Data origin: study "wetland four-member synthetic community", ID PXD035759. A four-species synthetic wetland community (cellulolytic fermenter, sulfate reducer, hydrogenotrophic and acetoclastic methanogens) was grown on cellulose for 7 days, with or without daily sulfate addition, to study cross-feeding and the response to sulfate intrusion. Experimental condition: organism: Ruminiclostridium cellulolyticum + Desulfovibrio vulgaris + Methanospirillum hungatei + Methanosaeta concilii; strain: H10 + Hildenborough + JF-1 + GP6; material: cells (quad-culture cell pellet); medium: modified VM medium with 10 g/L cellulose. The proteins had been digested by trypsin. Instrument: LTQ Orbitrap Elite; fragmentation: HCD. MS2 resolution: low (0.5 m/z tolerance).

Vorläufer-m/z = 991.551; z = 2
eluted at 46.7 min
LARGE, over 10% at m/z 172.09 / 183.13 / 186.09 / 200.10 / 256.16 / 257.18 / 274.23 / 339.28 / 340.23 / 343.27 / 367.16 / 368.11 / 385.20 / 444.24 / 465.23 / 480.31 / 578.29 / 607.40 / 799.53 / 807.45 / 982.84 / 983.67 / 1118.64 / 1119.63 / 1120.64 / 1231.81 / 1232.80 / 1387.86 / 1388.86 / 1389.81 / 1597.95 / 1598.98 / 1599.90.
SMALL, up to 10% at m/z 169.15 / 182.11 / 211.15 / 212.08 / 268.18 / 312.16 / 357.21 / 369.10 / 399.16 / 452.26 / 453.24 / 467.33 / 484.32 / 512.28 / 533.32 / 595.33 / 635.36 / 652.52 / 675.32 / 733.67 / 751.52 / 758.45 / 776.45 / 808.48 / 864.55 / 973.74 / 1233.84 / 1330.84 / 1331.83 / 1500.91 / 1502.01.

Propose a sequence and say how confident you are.
QAGQPIGVIPVDSIYTPVK (99%)

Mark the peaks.
a2 172.09
b2-H2O 182.11
b2-NH3 183.13
b2 200.10
b3 257.18
y3 343.27
a4 357.21
b4-H2O 367.16
b4 385.20
y4 444.24
b5-NH3 465.23
b6-NH3 578.29
b6 595.33
y5 607.40
b7-NH3 635.36
b7 652.52
b8 751.52
y15(2+) 799.53
y7 807.45
y7 isotope 808.48
b9 864.55
precursor-H2O(2+) 982.84
y10 1118.64
y10 isotope 1119.63
y11 1231.81
y11 isotope 1232.80
y12 1330.84
y13 1387.86
y13 isotope 1388.86
y14 1500.91
y14 isotope 1502.01
y15 1597.95